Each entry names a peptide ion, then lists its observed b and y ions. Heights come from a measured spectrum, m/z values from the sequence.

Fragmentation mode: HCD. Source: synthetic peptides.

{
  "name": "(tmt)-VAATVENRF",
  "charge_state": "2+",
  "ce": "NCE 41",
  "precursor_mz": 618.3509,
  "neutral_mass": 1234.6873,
  "msms": [[166.086, 0.05, "y1"], [322.187, 0.11, "y2"], [329.239, 0.63, "b1"], [400.276, 0.48, "b2"], [436.230, 0.63, "y3"], [454.235, 0.05, "y8^2"], [471.313, 0.58, "b3"], [535.811, 0.09, "b8^2"], [565.273, 0.06, "y4"], [572.361, 1.00, "b4"], [664.341, 0.06, "y5"], [671.429, 0.33, "b5"], [765.389, 0.06, "y6"], [800.472, 0.27, "b6"], [836.426, 0.11, "y7"], [907.463, 0.33, "y8"], [914.514, 0.10, "b7"]]
}

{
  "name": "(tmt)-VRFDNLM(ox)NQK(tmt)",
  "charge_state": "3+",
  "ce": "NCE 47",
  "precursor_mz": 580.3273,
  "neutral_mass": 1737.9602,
  "msms": [[243.174, 0.16, "b2^2"], [316.708, 0.03, "b3^2"], [329.239, 0.13, "b1"], [374.221, 1.00, "b4^2"], [376.276, 0.38, "y1"], [431.243, 0.28, "b5^2"], [485.340, 0.03, "b2"], [487.785, 0.06, "b6^2"], [504.334, 0.18, "y2"], [561.302, 0.01, "b7^2"], [618.377, 0.16, "y3"], [632.408, 0.02, "b3"], [747.435, 0.14, "b4"], [861.478, 0.10, "b5"], [974.562, 0.02, "b6"]]
}

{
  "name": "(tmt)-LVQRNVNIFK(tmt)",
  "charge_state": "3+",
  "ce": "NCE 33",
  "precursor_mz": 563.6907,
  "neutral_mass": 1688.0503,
  "msms": [[318.718, 0.03, "y3^2"], [343.254, 0.23, "b1"], [363.745, 0.37, "b4^2"], [376.276, 0.58, "y1"], [420.766, 0.24, "b5^2"], [442.323, 0.23, "b2"], [470.301, 0.11, "b6^2"], [523.344, 1.00, "y2"], [527.322, 0.43, "b7^2"], [560.345, 0.06, "y7^2"], [570.381, 0.33, "b3"], [583.864, 0.23, "b8^2"], [624.375, 0.11, "y8^2"], [636.428, 0.33, "y3"], [657.398, 0.15, "b9^2"], [673.909, 0.41, "y9^2"], [750.471, 0.36, "y4"], [849.540, 0.08, "y5"], [963.582, 0.09, "y6"], [1053.637, 0.03, "b7"], [1166.721, 0.03, "b8"]]
}